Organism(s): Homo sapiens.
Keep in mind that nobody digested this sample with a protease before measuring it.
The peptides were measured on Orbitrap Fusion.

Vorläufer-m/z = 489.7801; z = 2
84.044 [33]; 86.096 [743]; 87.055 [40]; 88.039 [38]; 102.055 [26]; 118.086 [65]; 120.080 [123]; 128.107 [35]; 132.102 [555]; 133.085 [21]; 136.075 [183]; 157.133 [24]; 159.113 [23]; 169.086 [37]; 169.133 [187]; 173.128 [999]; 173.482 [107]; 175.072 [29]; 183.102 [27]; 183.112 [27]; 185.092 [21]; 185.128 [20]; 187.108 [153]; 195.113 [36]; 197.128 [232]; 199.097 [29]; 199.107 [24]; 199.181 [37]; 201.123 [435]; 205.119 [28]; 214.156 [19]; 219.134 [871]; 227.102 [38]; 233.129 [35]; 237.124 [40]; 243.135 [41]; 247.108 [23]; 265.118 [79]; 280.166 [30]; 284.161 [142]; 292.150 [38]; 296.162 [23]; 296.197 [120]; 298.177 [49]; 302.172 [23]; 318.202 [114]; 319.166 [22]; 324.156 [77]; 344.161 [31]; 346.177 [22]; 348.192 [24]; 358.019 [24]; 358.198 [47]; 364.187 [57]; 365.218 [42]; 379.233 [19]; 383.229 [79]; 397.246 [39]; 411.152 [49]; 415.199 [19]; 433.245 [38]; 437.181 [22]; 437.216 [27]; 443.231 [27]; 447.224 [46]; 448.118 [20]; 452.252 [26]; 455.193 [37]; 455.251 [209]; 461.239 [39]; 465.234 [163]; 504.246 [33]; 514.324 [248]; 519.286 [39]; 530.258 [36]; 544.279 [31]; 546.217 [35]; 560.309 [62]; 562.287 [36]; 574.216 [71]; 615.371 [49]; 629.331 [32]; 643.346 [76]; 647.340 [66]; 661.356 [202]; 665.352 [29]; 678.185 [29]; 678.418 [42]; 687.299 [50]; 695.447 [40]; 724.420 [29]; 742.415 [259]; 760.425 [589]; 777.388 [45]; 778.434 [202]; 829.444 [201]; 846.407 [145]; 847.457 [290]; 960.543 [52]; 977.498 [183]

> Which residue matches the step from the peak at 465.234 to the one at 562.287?
With a residue mass of 97.053, proline (P) matches the gap of 97.053.

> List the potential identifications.
SIYTPVVSL
Probability correct: 99%
Lower-ranked matches: -

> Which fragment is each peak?
Imm-L/I (86.096), y1 (132.102), Imm-Y (136.075), int(VS-CO) (159.113), int(PV-CO) (169.133), a2 (173.128), b2-H2O (183.112), int(VS) (187.108), int(PV) (197.128), int(TP) (199.107), b2 (201.123), y2 (219.134), int(YT-CO) (237.124), int(YT-H2O) (247.108), int(YT) (265.118), int(TPV-H2O) (280.166), int(PVV) (296.197), int(TPV) (298.177), y3 (318.202), b3-H2O (346.177), b3 (364.187), int(PVVS) (383.229), int(TPVV) (397.246), b4-H2O (447.224), int(YTPV) (461.239), b4 (465.234), y5 (514.324), b5-H2O (544.279), b5 (562.287), y6 (615.371), b6-H2O (643.346), b6 (661.356), b7-H2O (742.415), b7 (760.425), y7 (778.434), b8-H2O (829.444), b8 (847.457)

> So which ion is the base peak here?
That's a2 at m/z 173.128, in other words the first 2 residues (SI), charge 1+, minus CO.

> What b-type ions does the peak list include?
b2, b3, b4, b5, b6, b7 and b8.